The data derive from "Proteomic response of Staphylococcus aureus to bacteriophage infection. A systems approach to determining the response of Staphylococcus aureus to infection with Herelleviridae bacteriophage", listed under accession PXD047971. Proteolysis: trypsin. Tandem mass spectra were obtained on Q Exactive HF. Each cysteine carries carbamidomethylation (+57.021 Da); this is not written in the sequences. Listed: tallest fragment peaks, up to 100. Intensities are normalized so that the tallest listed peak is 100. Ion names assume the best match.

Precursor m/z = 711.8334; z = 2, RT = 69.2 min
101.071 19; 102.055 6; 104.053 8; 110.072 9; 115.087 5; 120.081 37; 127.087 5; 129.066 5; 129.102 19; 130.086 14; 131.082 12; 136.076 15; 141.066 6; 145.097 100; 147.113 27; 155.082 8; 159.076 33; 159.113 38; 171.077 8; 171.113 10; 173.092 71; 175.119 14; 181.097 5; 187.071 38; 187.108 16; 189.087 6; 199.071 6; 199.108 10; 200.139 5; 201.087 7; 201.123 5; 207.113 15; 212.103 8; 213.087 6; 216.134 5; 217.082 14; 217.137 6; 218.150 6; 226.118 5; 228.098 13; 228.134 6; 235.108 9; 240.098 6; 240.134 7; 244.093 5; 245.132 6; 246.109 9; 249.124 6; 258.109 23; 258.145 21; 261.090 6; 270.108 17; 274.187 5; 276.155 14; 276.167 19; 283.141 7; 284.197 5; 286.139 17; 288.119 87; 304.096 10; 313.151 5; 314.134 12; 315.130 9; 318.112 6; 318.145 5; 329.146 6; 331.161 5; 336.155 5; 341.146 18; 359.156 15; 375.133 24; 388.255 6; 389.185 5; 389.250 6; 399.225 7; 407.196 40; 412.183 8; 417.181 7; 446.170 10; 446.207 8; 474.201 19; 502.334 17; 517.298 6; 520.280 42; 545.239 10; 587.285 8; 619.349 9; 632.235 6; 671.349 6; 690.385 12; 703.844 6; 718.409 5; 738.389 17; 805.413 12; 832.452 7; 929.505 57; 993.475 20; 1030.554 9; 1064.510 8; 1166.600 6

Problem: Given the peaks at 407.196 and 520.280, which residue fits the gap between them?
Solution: Taking the difference yields 113.084, in agreement with leucine or isoleucine (L/I), residue mass 113.084.

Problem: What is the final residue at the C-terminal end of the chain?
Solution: K, lysine.

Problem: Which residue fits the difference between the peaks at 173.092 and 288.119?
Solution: Observed 115.027, residue mass 115.027, matched to aspartate (D).

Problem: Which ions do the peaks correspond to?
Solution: 147.113 y(1) +K | 276.155 y(2) +E | 407.196 y(3) +M | 520.280 y(4) +I | 619.349 y(5) +V | 690.385 y(6) +A | 805.413 y(7) +D | 993.475 y(9) +GM | 1064.510 y(10) +A | 173.092 b(2) +TA | 288.119 b(3) +D | 359.156 b(4) +A | 129.102 y(1)-H2O | 130.086 y(1)-NH3 | 258.145 y(2)-H2O | 389.185 y(3)-H2O | 155.082 b(2)-H2O | 270.108 b(3)-H2O | 341.146 b(4)-H2O | 412.183 b(5)-H2O | 145.097 a(2) | 331.161 a(4) | 258.109 int ADA | 284.197 int AVI | 286.139 int DAV | 304.096 int GMD | 315.130 int DAAG | 318.112 int MDA | 329.146 int ADAA | 375.133 int AGMD | 399.225 int DAVI | 417.181 int MDAV | 102.055 E immonium | 104.053 M immonium

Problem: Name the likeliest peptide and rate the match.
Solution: {"TADAAGMDAVIMEK": 0.99}